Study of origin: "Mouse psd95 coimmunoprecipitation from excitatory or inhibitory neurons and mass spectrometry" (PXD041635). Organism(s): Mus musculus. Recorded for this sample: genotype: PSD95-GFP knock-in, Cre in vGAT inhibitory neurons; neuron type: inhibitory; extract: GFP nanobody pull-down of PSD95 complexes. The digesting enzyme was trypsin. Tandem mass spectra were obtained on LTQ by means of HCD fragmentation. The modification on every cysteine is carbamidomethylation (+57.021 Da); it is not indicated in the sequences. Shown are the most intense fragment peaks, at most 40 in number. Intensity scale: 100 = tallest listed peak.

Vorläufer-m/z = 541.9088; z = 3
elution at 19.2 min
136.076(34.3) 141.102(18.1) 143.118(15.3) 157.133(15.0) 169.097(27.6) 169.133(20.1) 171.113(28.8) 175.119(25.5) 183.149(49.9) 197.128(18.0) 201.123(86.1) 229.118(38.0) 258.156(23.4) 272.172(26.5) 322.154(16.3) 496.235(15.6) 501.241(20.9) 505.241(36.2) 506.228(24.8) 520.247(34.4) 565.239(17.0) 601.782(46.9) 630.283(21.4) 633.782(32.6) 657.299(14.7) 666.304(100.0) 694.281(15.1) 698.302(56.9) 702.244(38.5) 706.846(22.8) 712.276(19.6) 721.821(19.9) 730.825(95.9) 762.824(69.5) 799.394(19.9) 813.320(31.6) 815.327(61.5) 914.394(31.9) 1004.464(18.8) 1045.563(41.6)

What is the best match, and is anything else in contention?
- VEEVRDAMENEM(ox)R: 0.99

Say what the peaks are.
666.304,y11-CH4SO²⁺
730.825,y12-CH4SO²⁺
201.123,a2
762.824,y12²⁺
698.302,y11²⁺
601.782,y10-CH4SO²⁺
229.118,b2
633.782,y10²⁺
175.119,y1
258.156,y2-CH4SO
630.283,y5-CH4SO
501.241,y4-CH4SO
799.394,b7
565.239,y4
322.154,y2
694.281,y5

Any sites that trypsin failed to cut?
Missed after R5; count 1.

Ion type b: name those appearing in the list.
b2 and b7.

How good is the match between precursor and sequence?
Calc. m/z 541.9082, error +1.1 ppm.